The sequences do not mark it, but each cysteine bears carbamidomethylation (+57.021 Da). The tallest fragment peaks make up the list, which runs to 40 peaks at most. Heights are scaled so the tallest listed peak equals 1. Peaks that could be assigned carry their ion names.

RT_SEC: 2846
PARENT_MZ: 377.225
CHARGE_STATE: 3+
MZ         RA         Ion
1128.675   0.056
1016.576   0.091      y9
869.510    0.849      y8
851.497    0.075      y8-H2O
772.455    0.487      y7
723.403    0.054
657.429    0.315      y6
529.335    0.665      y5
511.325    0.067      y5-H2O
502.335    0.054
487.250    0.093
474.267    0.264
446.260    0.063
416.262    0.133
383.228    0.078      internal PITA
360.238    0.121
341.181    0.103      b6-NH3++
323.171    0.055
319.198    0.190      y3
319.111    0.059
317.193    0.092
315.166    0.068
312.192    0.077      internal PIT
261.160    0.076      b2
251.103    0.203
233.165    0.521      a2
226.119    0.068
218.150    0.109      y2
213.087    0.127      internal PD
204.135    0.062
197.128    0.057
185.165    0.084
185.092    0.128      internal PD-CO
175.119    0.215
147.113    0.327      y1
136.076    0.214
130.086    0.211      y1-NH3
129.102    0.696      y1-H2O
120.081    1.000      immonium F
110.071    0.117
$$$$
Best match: IFPDKPITAK (99%)
Mods: none | Molecular formula: C54H88N12O14 | Explained intensity: 74% | Bond coverage: 8 of 9 | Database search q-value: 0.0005 | Precursor neutral mass: 1128.653 Da | Stretches of unproven order: P6-I7

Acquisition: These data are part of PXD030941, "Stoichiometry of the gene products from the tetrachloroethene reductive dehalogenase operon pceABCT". The enzyme used for digestion was trypsin. MS instrument: Orbitrap Exploris 480.